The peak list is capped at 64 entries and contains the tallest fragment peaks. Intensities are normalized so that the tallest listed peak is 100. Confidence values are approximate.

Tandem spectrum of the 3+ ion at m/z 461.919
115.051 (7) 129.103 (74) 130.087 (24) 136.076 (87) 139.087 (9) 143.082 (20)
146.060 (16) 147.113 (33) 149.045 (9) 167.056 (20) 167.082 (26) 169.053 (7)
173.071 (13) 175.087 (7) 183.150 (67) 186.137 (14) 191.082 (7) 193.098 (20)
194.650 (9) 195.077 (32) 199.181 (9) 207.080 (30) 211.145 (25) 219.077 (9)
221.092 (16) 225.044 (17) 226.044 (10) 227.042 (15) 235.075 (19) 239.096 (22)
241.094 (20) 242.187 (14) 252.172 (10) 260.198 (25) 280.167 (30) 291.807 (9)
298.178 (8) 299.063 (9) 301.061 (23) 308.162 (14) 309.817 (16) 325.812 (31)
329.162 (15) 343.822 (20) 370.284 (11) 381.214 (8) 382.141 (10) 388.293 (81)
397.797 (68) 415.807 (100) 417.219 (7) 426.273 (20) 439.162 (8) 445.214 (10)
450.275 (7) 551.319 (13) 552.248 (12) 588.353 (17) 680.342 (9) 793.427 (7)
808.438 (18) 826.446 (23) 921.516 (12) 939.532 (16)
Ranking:
  M(ox)SPILGYW(diox)KIK: probable
Modifications: oxidation on M1 and dioxidation on W8 | Elemental formula: C65H102N14O17S | Monoisotopic mass: 1382.7268 Da | Intensity explained: 42% | Bonds covered: 6 of 10 | Protein match: Glutathione S-transferase class-mu 26 kDa isozyme (P08515) | Protein's organism: Schistosoma japonicum | Precursor neutral mass: 1382.735 Da
Annotation:
129.103 y1-H2O
130.087 y1-NH3
136.076 immonium Y
147.113 y1
186.137 y3-NH3++
194.650 y3++
207.080 a2
235.075 b2
242.187 y2-H2O
260.198 y2
280.167 int. SPI-H2O
298.178 int. SPI
370.284 y3-H2O
381.214 b4-CH4SO
388.293 y3
417.219 a4
439.162 int. GYW(diox)
445.214 b4
551.319 b6-CH4SO
552.248 int. LGYW(diox)
588.353 y4-H2O
826.446 y6
939.532 y7

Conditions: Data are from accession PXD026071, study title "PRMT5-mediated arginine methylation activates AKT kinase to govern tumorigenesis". The sample is from Homo sapiens. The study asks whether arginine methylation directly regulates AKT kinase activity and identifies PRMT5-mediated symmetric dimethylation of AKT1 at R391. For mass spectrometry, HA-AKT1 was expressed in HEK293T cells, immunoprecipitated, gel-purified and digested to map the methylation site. Sample conditions: strain: HEK293T; material: cells; genotype: HA-AKT1 overexpression; time: 48 h post transfection; extract: HA immunoprecipitation, AKT1 gel band. The enzyme used for digestion was trypsin. Setup: Orbitrap Fusion Lumos, HCD.